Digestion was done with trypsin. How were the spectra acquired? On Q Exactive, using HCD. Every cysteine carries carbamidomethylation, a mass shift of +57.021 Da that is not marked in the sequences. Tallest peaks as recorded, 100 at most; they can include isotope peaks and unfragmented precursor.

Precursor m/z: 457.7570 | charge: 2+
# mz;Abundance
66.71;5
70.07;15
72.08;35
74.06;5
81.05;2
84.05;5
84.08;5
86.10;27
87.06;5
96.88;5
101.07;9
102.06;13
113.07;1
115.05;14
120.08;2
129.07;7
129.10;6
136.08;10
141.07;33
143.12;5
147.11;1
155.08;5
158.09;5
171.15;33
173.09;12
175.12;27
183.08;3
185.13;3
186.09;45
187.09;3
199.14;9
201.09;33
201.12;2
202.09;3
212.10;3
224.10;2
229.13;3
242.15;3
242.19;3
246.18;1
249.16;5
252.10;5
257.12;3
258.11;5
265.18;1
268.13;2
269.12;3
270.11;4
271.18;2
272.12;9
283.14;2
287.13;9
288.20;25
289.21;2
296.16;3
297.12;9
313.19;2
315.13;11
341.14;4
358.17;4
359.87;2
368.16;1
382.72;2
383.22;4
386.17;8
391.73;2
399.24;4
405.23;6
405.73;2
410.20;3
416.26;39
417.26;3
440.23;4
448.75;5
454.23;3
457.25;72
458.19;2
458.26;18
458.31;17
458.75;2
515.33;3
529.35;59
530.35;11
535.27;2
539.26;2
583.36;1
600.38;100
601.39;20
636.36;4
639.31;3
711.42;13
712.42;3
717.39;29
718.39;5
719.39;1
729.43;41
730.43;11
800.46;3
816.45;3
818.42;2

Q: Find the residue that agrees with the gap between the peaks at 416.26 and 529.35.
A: The peaks are 113.09 apart, matching leucine or isoleucine (L/I) with residue mass 113.08.

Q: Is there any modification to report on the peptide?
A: None.

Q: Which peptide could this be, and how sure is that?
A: GGAEALQLR (almost certain)

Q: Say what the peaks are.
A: immonium E-H2O (84.05), immonium L/I (86.10), a2 (87.06), immonium Q (101.07), immonium E (102.06), b2 (115.05), GA internal (129.07), a3 (158.09), AE-CO internal (173.09), y1 (175.12), AE-H2O internal (183.08), AL internal (185.13), b3 (186.09), b3 13C (187.09), AE internal (201.09), AE internal 13C (202.09), LQ internal (242.15), GAE internal (258.11), y4++ (265.18), y2-NH3 (271.18), AEA internal (272.12), a4 (287.13), y2 (288.20), y2 13C (289.21), b4-H2O (297.12), ALQ internal (313.19), b4 (315.13), a5 (358.17), b5-H2O (368.16), b5 (386.17), y7-H2O++ (391.73), y3-NH3 (399.24), y3 (416.26), y3 13C (417.26), precursor-H2O++ (448.75), y4 (529.35), y4 13C (530.35), y5-NH3 (583.36), y5 (600.38), y5 13C (601.39), y6-H2O (711.42), y6-H2O 13C (712.42), y6 (729.43), y6 13C (730.43), y7 (800.46)

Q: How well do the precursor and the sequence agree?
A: The error is +1.4 ppm, given a calculated m/z of 457.7563.

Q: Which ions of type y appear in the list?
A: y1, y2, y3, y4, y5, y6 and y7.

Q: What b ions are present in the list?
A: b2, b3, b4 and b5.